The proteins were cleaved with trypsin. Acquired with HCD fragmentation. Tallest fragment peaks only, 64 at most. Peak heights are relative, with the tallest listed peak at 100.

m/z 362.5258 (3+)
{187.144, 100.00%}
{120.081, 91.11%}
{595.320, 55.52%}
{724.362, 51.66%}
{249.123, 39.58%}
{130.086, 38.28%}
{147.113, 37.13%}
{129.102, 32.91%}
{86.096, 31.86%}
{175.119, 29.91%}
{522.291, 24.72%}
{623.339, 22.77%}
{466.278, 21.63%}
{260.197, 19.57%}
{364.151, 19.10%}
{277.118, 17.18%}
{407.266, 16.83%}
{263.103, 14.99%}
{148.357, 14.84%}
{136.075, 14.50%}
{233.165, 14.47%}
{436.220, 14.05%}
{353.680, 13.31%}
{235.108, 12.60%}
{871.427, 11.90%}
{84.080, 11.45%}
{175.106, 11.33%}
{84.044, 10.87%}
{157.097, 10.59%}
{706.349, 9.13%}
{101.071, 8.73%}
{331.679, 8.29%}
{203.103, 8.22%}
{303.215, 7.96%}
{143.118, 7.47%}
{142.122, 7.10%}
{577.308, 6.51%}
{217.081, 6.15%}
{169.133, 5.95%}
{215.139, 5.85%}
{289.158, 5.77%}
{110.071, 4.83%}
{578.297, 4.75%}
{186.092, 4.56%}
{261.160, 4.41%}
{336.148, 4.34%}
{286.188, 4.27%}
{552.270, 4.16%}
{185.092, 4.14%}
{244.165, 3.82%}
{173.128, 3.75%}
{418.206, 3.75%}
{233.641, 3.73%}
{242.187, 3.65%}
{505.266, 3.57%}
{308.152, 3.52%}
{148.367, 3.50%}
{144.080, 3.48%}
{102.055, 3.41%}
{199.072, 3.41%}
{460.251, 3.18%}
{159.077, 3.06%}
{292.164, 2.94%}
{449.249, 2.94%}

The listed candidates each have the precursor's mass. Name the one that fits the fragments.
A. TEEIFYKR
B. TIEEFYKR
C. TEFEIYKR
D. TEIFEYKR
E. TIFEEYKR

Option: E; peptide: TIFEEYKR. Number of matched b and y ions: 4 for A, 7 for B, 4 for C, 5 for D and 9 for E.

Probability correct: 99%
Interpreted peaks:
187.144: a2
120.081: imm(F)
595.320: y4
724.362: y5
249.123: int. FE-CO
86.096: imm(L/I)
175.119: y1
466.278: y3
277.118: int. FE
136.075: imm(Y)
233.165: int. IF-CO
436.220: y6 2+
353.680: y5-H2O 2+
871.427: y6
84.080: imm(K-NH3)
84.044: imm(E-H2O)
706.349: y5-H2O
303.215: y2
577.308: y4-H2O
215.139: b2
289.158: y4-H2O 2+
578.297: y4-NH3
261.160: int. IF
286.188: y2-NH3
233.641: y3 2+
102.055: imm(E)
292.164: int. YK
449.249: y3-NH3